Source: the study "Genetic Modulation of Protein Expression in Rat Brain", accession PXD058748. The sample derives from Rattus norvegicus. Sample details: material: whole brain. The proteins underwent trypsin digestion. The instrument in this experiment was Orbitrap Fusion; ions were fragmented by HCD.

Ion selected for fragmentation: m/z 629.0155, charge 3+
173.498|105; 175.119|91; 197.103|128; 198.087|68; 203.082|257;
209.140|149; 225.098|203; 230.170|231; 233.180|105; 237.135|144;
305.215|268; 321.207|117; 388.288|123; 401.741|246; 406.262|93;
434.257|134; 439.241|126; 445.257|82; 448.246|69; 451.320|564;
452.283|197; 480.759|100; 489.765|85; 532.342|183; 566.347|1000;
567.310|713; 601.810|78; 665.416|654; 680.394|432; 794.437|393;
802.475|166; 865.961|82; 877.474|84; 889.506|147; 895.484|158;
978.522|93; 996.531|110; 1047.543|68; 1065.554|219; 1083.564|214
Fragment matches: 451.320 is y1+; 566.347 is y2+; 665.416 is y3+; 802.475 is y4+; 401.741 is y4++; 889.506 is y5+; 445.257 is y5++; 452.283 is b1+; 567.310 is b2+; 680.394 is b3+; 794.437 is b4+; 895.484 is b5+; 996.531 is b6+; 1083.564 is b7+; 877.474 is b5-H2O+; 978.522 is b6-H2O+; 1065.554 is b7-H2O+; 601.810 is b8-H2O++; 197.103 is internal-SH-CO; 209.140 is internal-HV-CO; 225.098 is internal-SH; 237.135 is internal-HV; 305.215 is cleaved tag
Rank 1: (tmtpro)-FDLNTTSHVDK(tmtpro)
Match probability: 99%
Molecular formula: C71[13C]14H135N17[15N]4O26
Calculated mass: 1884.0238 Da
Precursor error: +0.4 ppm
Matched intensity: 76%
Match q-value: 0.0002
Protein: Protein phosphatase 6, regulatory subunit 2 (Ppp6r2, A0A0G2JV49)